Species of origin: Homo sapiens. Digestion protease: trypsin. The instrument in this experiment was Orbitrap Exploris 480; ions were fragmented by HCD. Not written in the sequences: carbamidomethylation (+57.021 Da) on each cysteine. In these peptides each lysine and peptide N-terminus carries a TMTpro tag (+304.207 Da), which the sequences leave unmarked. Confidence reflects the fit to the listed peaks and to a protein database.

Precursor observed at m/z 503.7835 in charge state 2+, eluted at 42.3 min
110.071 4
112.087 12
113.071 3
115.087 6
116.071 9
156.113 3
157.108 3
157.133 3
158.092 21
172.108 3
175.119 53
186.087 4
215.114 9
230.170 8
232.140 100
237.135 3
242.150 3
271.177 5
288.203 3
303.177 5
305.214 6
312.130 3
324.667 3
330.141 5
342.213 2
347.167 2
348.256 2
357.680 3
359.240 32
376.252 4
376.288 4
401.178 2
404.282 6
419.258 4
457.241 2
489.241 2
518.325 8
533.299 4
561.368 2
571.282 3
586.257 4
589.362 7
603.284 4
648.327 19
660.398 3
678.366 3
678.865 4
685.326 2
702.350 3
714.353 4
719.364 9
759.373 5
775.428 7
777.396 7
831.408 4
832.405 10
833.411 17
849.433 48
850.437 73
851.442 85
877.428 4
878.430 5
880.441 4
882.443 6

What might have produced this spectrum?
VNAADGR
Reliability: 99%

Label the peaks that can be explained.
112.087 = imm R-NH3 | 157.108 = y1-H2O+ | 158.092 = y1-NH3+ | 175.119 = y1+ | 215.114 = y2-NH3+ | 232.140 = y2+ | 305.214 = tag ion | 330.141 = y3-NH3+ | 347.167 = y3+ | 376.288 = a1+ | 401.178 = y4-NH3+ | 404.282 = b1+ | 489.241 = y5+ | 518.325 = b2+ | 561.368 = a3+ | 586.257 = y6-NH3+ | 589.362 = b3+ | 603.284 = y6+ | 660.398 = b4+ | 775.428 = b5+

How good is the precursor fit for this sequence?
The expected m/z is 503.7837, making the error -0.3 ppm.

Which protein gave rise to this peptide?
Semaphorin-3C (SEMA3C, Q99985), residues 437 to 443.

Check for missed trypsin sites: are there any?
Missed sites: 0.

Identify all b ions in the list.
b1, b2, b3, b4 and b5.